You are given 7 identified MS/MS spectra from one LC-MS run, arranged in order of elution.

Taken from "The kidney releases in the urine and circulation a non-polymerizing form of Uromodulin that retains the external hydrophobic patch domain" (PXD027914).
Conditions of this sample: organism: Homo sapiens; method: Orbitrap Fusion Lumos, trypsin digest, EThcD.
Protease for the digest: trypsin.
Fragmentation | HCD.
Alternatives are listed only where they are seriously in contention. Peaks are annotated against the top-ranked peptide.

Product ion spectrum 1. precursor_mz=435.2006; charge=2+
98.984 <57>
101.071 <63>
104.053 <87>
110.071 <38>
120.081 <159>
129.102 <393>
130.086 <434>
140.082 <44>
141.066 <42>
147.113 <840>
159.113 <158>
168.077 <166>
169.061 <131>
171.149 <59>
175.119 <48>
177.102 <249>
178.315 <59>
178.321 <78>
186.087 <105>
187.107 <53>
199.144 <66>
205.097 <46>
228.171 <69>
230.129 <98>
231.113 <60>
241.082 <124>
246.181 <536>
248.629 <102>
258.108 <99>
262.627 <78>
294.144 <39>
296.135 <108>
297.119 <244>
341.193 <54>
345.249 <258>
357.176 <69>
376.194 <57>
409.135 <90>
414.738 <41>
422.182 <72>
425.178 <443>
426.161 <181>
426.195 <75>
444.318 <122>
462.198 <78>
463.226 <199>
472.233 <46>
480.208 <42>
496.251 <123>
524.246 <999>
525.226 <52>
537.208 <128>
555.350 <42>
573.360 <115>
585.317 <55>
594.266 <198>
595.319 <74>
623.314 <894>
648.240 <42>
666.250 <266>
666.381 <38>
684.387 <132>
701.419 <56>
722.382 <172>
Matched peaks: y1 +R = 175.119, y3 +SN = 376.194, y4 +S = 463.226, y5 +M = 594.266, a1 = 101.071, precursor-H2O^2+ = 426.195, immonium M = 104.053, immonium F = 120.081
Likeliest peptide: QFMSSNR
Confidence: 90%
Other contenders: -
Elemental formula: C35H56N12O12S

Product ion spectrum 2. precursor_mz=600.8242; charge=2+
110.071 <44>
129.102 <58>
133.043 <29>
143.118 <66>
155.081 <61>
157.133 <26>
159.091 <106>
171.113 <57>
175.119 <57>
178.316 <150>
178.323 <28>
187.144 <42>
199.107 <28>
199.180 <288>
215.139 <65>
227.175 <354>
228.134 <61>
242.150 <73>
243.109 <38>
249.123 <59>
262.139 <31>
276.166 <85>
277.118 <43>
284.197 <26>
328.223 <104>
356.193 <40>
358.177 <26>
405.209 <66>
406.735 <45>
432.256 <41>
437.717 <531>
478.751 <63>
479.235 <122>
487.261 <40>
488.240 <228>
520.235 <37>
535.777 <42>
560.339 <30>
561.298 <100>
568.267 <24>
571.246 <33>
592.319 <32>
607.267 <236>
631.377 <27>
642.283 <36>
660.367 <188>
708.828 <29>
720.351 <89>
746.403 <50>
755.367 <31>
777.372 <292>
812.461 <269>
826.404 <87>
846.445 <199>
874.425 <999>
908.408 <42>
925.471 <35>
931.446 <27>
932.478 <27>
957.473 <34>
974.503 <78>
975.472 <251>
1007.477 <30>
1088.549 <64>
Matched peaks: y1 +R = 175.119, y8 = 812.461, y8^2+ = 406.735, b3 +ALG = 242.150, a2 = 157.133, precursor-NH3^2+ = 592.319
Likeliest peptide: ALGM[Oxidation]PGAEALVR
Confidence: 90%
Other contenders: -
Elemental formula: C51H89N15O16S

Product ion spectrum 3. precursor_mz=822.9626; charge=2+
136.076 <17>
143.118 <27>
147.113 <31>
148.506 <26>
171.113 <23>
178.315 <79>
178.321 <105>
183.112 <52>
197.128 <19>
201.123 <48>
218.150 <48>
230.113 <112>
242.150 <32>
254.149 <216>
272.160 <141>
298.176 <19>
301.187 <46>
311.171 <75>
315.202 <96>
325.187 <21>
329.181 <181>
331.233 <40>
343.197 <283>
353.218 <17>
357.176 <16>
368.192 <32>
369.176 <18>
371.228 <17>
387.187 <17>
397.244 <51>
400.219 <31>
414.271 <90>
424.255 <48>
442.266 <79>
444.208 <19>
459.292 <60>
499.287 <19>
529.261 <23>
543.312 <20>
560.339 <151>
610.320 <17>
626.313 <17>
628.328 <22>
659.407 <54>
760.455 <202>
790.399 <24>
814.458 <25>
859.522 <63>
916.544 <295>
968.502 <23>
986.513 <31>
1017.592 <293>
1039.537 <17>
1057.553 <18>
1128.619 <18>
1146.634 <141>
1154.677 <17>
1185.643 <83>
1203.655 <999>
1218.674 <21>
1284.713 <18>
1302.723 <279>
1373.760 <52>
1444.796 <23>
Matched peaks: y1 +K = 147.113, y2 +A = 218.150, y3 +L = 331.233, y4 +Q = 459.292, y5 +T = 560.339, y6 +V = 659.407, y7 +T = 760.455, y8 +V = 859.522, y9 +G = 916.544, y10 +T = 1017.592, y11 +E = 1146.634, y12 +G = 1203.655, y13 +V = 1302.723, y14 +A = 1373.760, y15 +A = 1444.796, b2 +LS = 201.123, b3 +A = 272.160, b4 +A = 343.197, b5 +V = 442.266, b6 +G = 499.287, b7 +E = 628.328, b11 = 986.513, y5-NH3 = 543.312, y11-H2O = 1128.619, y12-H2O = 1185.643, y13-H2O = 1284.713, b2-H2O = 183.112, b3-H2O = 254.149, b4-H2O = 325.187, b5-H2O = 424.255, b7-H2O = 610.320, b11-H2O = 968.502, a4 = 315.202, a5 = 414.271, int AV-CO = 143.118, int AV = 171.113, int TQ = 230.113, int QL = 242.150, int VTQ-H2O = 311.171, int VTQ = 329.181, int AVGE = 357.176, int VGET = 387.187
Likeliest peptide: LSAAVGETGVTVTQLAK
Confidence: 99%
Other contenders: -
Elemental formula: C71H125N19O25

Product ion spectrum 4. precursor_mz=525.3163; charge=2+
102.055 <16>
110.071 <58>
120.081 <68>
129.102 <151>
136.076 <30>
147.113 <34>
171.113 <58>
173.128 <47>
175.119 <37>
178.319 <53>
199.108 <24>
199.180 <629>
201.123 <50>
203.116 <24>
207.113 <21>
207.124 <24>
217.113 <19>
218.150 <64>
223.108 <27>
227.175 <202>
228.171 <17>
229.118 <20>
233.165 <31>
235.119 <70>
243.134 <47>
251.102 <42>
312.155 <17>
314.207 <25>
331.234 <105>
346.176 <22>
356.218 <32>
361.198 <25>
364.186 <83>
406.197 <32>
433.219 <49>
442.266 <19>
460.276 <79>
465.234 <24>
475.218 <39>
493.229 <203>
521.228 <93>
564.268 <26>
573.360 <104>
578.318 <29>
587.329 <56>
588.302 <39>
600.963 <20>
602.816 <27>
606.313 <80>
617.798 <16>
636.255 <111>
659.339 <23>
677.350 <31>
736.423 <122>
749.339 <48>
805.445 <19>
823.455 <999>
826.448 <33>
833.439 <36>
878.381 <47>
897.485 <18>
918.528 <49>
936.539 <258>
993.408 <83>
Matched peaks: y1 +K = 147.113, y2 +A = 218.150, y3 +I = 331.234, y4 +E = 460.276, y5 +L = 573.360, y6 +Y = 736.423, y7 +S = 823.455, y8 +L = 936.539, b2 +IL = 227.175, b3 +S = 314.207, y1-H2O = 129.102, y2-NH3 = 201.123, y4-H2O = 442.266, y7-H2O = 805.445, y8-H2O = 918.528, a2 = 199.180, int SY-CO = 223.108, int LE = 243.134, int SY = 251.102, int LSY-H2O = 346.176, int LEI = 356.218, int LSY = 364.186, int YLE = 406.197, int SYLE = 493.229, immonium E = 102.055, immonium Y = 136.076
Likeliest peptide: ILSYLEIAK
Confidence: 99%
Other contenders: -
Elemental formula: C50H84N10O14
Apparently also in the isolation window: PTPHVETVKIDELDC[Carbamidomethyl]WR [z=4] - y1 = 175.119, b2 = 199.108, y2 = 361.198, b4 = 433.219, y3 = 521.228, y4 = 636.255, y5 = 749.339, y6 = 878.381, y7 = 993.408

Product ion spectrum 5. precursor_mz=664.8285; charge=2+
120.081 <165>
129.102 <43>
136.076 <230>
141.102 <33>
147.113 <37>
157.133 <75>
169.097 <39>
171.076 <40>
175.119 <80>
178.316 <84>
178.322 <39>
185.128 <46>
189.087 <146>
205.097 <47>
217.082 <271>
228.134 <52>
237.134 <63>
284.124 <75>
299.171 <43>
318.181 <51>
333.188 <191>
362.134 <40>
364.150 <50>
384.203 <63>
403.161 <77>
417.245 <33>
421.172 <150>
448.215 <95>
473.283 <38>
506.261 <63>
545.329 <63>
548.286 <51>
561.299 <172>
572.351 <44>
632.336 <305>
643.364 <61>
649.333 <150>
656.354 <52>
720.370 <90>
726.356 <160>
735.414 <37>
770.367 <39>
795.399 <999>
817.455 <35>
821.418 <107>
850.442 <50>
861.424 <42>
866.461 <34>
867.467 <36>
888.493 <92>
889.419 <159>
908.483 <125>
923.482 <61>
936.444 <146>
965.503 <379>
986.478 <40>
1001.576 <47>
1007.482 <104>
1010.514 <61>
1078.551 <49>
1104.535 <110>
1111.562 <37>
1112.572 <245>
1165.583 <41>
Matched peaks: y1 +R = 175.119, y3 +TG = 333.188, y4 +D = 448.215, y5 +L = 561.299, y6 +A = 632.336, y7 +Y = 795.399, y8 +I = 908.483, y9 +G = 965.503, y10 +F = 1112.572, b2 +SE = 217.082, b3 +F = 364.150, b4 +G = 421.172, b4-H2O = 403.161, a2 = 189.087, int AL-CO = 157.133, int AL = 185.128, int FG = 205.097, int FGI = 318.181, immonium F = 120.081, immonium Y = 136.076
Likeliest peptide: SEFGIYALDTGR
Confidence: 99%
Other contenders: -
Elemental formula: C59H89N15O20

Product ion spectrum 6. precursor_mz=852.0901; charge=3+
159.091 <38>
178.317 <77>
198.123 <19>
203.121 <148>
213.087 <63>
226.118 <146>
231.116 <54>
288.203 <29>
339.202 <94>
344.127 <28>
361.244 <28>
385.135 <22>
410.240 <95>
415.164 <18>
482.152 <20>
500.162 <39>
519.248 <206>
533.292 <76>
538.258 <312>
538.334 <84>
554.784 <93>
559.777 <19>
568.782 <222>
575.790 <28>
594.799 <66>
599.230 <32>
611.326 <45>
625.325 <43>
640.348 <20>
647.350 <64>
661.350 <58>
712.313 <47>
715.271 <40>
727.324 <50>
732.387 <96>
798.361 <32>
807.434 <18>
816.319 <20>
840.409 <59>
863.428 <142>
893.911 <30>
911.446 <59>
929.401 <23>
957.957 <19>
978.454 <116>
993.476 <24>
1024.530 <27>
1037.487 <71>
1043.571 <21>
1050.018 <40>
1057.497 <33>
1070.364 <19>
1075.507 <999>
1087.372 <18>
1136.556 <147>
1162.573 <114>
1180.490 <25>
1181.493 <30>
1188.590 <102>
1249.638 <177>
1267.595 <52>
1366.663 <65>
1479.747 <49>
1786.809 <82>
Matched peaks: y3 +TLK = 361.244, y5 +GD = 533.292, y6 +Q = 661.350, y7 +A = 732.387, y8 +M = 863.428, y9 +D = 978.454, y10 +P = 1075.507, y10^2+ = 538.258, y11 +L = 1188.590, y11^2+ = 594.799, y17 = 1786.809, y17^2+ = 893.911, y18^2+ +K = 957.957, y19^2+ +A = 993.476, y20^2+ +I = 1050.018, y22^2+ +PQ = 1162.573, b2 +VM = 231.116, b6 = 640.348, b12 = 1267.595, b13 +V = 1366.663, b14 +L = 1479.747, y10-H2O = 1057.497, a2 = 203.121, int PQ-CO = 198.123, int PD = 213.087, int PQ = 226.118, int PQI = 339.202, int PDM = 344.127, int PGDD = 385.135, int PQIA = 410.240, int PDMA = 415.164, int PGDDD = 500.162, int PQIAK = 538.334, int PGDDDV = 599.230
Likeliest peptide: VMPQIAKPGDDDVLPDMAQGDTLK
Confidence: 99%
Other contenders: -
Elemental formula: C109H180N28O38S2

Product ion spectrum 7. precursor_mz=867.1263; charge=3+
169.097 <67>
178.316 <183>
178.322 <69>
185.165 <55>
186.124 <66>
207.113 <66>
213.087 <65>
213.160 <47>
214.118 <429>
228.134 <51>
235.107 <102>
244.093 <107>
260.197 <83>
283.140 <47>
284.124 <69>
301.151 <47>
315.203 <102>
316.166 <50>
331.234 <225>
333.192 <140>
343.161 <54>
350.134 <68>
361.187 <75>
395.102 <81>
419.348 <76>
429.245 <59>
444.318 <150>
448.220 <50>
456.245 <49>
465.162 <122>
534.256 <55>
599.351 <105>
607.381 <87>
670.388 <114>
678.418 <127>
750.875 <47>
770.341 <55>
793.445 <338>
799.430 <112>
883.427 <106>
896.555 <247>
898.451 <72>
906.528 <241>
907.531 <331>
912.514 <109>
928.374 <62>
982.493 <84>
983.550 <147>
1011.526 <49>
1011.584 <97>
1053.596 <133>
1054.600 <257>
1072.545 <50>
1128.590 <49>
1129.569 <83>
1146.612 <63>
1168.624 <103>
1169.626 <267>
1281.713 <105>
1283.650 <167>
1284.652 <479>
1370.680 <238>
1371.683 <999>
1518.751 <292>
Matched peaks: y3 +PAK = 315.203, y4 +N = 429.245, y6 +GL = 599.351, y7 +A = 670.388, y8 +E = 799.430, y9 +L = 912.514, y10 +A = 983.550, y11 +Y = 1146.612, b2 +VL = 213.160, b4 +DQ = 456.245, b8 = 898.451, b9 +L = 1011.526, a2 = 185.165
Likeliest peptide: VLDQVDLDLINTNYALEAGLNPAK
Confidence: 90%
Other contenders: -
Elemental formula: C115H187N29O39
Apparently also in the isolation window: GGVFSDDFIDAYIALK [z=2] - b3 = 214.118, y2 = 260.197, y3 = 331.234, b4 = 361.187, y4 = 444.318, b5 = 448.220, y5 = 607.381, y6 = 678.418, y7 = 793.445, y8 = 906.528, y9 = 1053.596, y10 = 1168.624, y11 = 1283.650, y12 = 1370.680